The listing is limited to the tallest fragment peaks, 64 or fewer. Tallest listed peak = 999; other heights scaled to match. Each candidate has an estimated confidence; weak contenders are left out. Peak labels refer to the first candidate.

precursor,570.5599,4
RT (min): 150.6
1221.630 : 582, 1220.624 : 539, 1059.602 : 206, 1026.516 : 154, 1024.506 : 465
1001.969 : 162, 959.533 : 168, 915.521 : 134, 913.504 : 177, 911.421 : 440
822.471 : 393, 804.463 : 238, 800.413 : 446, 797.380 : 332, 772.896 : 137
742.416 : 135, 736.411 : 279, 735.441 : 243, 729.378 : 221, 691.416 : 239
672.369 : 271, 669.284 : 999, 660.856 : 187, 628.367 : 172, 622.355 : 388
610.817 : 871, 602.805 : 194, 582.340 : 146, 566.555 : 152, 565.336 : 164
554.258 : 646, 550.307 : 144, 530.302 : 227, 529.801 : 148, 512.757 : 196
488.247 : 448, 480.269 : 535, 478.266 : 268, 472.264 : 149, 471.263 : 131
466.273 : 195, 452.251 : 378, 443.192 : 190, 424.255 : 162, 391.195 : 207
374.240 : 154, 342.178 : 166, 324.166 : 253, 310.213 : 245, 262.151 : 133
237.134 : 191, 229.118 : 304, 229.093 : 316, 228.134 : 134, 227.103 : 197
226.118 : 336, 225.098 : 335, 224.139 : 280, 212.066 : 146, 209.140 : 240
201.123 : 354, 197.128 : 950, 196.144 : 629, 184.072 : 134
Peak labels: 391.195 -> y3 +TDR | 554.258 -> y4 +Y | 669.284 -> y5 +D | 797.380 -> y6 +K | 911.421 -> y7 +N | 1024.506 -> y8 +L | 512.757 -> y8²⁺ | 342.178 -> y8³⁺ | 1220.624 -> y10 +PV | 610.817 -> y10²⁺ | 530.302 -> b10²⁺ | 197.128 -> a2 | 310.213 -> a3 | 324.166 -> int SHV | 424.255 -> int PVLN | 1221.630 -> y10 13C
Suggested sequence: [Gln->pyro-Glu]-QILDLGLSHVPVLNKDYTDR
Confidence in the match: probable
Modified residues: cyclisation to pyroglutamate on the N-terminus
Elemental formula: C102H163N27O32
Calculated monoisotopic mass: 2278.1957 Da
Intensity explained: 39%
Cleavages seen: 7 of 19
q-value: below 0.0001
Source protein: Glutamine synthetase (glnA, Q8KCK4)
Species: Chlorobaculum tepidum
Neutral mass: 2278.210 Da
Order taken from the database: Q1-V10, P11-V12, T18-R20

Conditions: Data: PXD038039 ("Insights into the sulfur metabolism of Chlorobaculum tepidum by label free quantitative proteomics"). Sample species: Chlorobaculum tepidum TLS. Recorded for this sample: material: whole cell lysate; time: 40 hours post incubation. Cleavage enzyme: trypsin. Dissociation method: HCD.